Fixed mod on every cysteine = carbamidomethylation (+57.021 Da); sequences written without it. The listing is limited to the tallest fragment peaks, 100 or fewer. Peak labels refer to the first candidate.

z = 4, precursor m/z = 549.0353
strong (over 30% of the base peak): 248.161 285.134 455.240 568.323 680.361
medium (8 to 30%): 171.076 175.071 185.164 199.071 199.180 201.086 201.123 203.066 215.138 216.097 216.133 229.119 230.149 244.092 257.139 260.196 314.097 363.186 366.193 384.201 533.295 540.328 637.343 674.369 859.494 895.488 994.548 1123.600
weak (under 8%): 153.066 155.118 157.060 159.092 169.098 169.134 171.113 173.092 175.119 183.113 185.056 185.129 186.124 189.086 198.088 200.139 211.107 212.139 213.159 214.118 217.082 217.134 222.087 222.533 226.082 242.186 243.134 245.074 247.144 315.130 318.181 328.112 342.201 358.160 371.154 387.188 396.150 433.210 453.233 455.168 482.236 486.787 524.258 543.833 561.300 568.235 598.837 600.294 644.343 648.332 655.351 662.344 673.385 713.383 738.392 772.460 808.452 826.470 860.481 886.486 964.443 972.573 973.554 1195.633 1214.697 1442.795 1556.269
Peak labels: 248.161 is y2 +TK | 363.186 is y3 +D | 533.295 is y5 +GI | 680.361 is y6 +F | 808.452 is y7 +K | 895.488 is y8 +S | 994.548 is y9 +V | 1123.600 is y10 +E | 662.344 is y12++ +EA | 453.233 is y17++++ | 285.134 is b2 +HF | 384.201 is b3 +V | 455.240 is b4 +A | 568.323 is b5 +L | 655.351 is b6 +S | 600.294 is b11++ | 230.149 is y2-H2O | 173.092 is y3-H2O++ | 366.193 is b3-H2O | 637.343 is b6-H2O | 738.392 is b7-H2O | 257.139 is a2 | 540.328 is a5 | 171.076 is ST-H2O internal | 171.113 is VA internal | 183.113 is LS-H2O internal | 185.129 is AL internal | 189.086 is ST internal | 198.088 is TN-H2O internal | 199.071 is DT-H2O internal | 201.086 is EA internal | 201.123 is LS internal | 211.107 is EV-H2O internal | 216.097 is TN internal | 216.133 is SK internal | 217.082 is DT internal | 226.082 is NE-H2O internal | 229.119 is EV internal | 244.092 is NE internal | 247.144 is FV internal | 315.130 is NEA internal | 318.181 is FVA internal | 387.188 is AEVS internal | 433.210 is FGID internal
Proposed peptide: HFVALSTNEAEVSKFGIDTK [almost certain]
Calculated mass: 2192.1113 Da
Matched intensity: 70%
Measured neutral mass: 2192.112 Da

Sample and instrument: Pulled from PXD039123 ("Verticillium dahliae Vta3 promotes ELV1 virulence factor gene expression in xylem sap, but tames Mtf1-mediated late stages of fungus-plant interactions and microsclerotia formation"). The biological source of the sample is Verticillium dahliae JR2. The study examines how the transcription factor Vta3 of the tomato wilt fungus Verticillium dahliae controls virulence genes and the regulator Mtf1. For proteomics, GFP-Trap pull-downs from the wild type, a free-GFP strain and a Vta3-GFP strain tested whether Mtf1 co-purifies with Vta3. Sample conditions: strain: JR2; material: mycelium; medium: potato dextrose medium; time: 5 days growth; extract: GFP-Trap pull-down eluate. Proteins were digested with trypsin. MS used: Q Exactive HF. Note that fragments of known charge are reported as if singly charged.